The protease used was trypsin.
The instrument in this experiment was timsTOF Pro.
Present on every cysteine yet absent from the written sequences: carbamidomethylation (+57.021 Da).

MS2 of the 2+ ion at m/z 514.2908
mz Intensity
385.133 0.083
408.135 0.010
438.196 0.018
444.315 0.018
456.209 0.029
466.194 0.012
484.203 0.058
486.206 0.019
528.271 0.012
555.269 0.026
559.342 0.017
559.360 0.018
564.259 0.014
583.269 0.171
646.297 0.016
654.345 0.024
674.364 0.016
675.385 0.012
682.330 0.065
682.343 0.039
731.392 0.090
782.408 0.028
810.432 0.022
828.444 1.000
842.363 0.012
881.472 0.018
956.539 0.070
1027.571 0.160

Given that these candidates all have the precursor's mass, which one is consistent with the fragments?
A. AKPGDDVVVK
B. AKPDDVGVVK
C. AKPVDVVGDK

A = AKPGDDVVVK. Compare the matched b and y ions: 8 for A, 5 for B and 4 for C.

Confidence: 0.99
Identified fragments:
int(PGDD): 385.133
y4: 444.315
int(PGDDV): 484.203
y5: 559.342
int(PGDDVV): 583.269
y6: 674.364
y7: 731.392
b8: 782.408
y8-18: 810.432
y8: 828.444
b9: 881.472
y9: 956.539
parent: 1027.571